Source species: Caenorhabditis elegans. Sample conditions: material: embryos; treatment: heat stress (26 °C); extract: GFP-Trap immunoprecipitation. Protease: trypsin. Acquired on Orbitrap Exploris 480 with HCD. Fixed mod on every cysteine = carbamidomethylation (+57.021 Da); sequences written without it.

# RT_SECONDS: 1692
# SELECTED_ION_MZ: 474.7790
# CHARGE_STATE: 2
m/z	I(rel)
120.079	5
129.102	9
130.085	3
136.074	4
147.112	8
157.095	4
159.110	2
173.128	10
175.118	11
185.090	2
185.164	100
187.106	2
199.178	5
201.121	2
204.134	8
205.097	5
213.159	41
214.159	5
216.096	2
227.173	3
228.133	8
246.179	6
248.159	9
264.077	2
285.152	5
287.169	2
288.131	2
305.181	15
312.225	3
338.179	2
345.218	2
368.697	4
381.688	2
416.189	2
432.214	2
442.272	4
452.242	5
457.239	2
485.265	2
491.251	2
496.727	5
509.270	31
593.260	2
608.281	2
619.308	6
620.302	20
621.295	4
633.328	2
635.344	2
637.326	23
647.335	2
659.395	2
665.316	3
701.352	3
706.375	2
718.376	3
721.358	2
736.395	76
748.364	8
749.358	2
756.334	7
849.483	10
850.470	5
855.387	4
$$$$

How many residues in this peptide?
Its length is 9 residues.

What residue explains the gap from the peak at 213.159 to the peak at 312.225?
The two peaks differ by 99.066; this matches valine (V), residue mass 99.068.

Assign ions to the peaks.
y1 +K = 147.11 | y2 +G = 204.13 | y3 +T = 305.18 | y5 +GF = 509.27 | y6 +Q = 637.33 | y7 +V = 736.40 | y7++ = 368.70 | y8 +I = 849.48 | b2 +VI = 213.16 | b3 +V = 312.23 | y1-H2O = 129.10 | y1-NH3 = 130.09 | y2-NH3 = 187.11 | y3-H2O = 287.17 | y6-NH3 = 620.30 | a2 = 185.16 | int. GF = 205.10 | int. VQ = 228.13 | int. VQG = 285.15 | imm F = 120.08 | b2 isotope = 214.16

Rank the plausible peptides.
#1 VIVQGFTGK (very strong)

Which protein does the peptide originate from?
Succinate--CoA ligase [ADP/GDP-forming] subunit alpha, mitochondrial (sucl-1, P53596), residues 36 to 44.

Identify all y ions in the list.
y1, y2, y3, y5, y6, y7 and y8.

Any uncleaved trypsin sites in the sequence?
The peptide contains none.